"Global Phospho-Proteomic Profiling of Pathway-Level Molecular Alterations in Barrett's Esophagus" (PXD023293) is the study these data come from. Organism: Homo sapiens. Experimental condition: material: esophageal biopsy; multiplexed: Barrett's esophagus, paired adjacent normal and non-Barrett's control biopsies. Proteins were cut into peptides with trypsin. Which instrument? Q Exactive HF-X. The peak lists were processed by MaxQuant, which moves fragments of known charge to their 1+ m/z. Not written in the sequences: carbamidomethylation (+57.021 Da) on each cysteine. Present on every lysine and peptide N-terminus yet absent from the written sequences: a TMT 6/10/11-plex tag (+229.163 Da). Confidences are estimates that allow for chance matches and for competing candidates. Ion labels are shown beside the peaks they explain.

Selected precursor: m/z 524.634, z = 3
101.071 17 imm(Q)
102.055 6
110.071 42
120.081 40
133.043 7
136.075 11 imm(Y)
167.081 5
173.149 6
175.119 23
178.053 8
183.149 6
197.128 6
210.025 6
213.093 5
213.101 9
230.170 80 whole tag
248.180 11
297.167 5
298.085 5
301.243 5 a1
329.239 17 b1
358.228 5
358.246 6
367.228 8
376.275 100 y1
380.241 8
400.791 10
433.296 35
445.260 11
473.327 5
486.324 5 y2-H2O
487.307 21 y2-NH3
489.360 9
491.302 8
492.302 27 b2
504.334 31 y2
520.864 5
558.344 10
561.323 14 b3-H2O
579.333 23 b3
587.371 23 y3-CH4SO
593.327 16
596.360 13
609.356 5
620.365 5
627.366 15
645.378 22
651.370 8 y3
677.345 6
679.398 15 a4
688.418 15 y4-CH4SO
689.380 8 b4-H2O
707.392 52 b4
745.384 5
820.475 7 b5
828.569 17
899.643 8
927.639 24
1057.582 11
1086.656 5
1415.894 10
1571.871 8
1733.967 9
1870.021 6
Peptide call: VYSQLTM(+15.99)QK
Confidence in the match: 0.99
Alternative assignments: n/a
Chemical formula: C64[13C]8H120N14[15N]2O20S; Calculated mass: 1570.8795 Da; Explained intensity: 49%; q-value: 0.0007; Source protein: Epidermal growth factor receptor kinase substrate 8-like protein 2 (EPS8L2, Q9H6S3); Residues: 677-685; Protein's organism: Homo sapiens